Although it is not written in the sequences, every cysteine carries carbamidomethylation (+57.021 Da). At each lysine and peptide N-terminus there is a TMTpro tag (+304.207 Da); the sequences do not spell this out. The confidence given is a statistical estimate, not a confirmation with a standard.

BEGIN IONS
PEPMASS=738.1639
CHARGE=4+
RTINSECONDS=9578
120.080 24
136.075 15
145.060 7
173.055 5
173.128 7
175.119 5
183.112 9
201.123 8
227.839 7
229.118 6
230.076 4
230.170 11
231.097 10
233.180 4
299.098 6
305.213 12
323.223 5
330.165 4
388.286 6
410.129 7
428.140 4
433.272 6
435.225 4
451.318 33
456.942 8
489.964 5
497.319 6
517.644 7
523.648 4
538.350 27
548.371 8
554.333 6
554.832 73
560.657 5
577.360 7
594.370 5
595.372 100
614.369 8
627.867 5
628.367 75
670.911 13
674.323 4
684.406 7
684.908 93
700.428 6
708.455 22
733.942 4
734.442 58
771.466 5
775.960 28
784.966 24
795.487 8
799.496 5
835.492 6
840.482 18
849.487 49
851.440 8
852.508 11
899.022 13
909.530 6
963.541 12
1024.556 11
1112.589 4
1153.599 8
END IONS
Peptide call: QKGADFLVTEVEN[Deamidated]GGSLGSK [confident, 98%]
Molecular formula: C111[13C]21H216N26[15N]6O42
Calculated monoisotopic mass: 2948.6277 Da
Protein: Pyruvate kinase PKM (PKM, P14618)
Residues: 187-206
Organism: Homo sapiens
Residues whose order the peaks leave open: K2-A4
Annotation: 120.080 = imm F, 145.060 = internal-GS, 173.055 = internal-N[Deamidated]G, 173.128 = internal-VT-CO, 183.112 = internal-VT-H2O, 201.123 = internal-VT, 229.118 = internal-EV, 230.076 = internal-N[Deamidated]GG, 231.097 = internal-TE, 305.213 = tag ion, 330.165 = internal-VTE, 433.272 = b1, 451.318 = y1, 497.319 = b4(2+), 538.350 = y2, 554.832 = b5(2+), 577.360 = y3-H2O, 595.372 = y3, 628.367 = b6(2+), 684.908 = b7(2+), 708.455 = y4, 734.442 = b8(2+), 775.960 = b9-H2O(2+), 784.966 = b9(2+), 795.487 = y5, 840.482 = b10-H2O(2+), 849.487 = b10(2+), 852.508 = y6, 899.022 = b11(2+), 909.530 = y7, 963.541 = b12(2+), 1024.556 = y8, 1112.589 = b16-H2O(2+), 1153.599 = y9

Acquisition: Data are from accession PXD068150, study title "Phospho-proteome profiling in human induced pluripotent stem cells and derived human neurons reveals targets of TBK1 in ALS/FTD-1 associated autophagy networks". The sample under study is from Homo sapiens. Sample details: method: TMTpro 18-plex, Orbitrap HCD MS2. The protease here was trypsin. Dissociation method: HCD.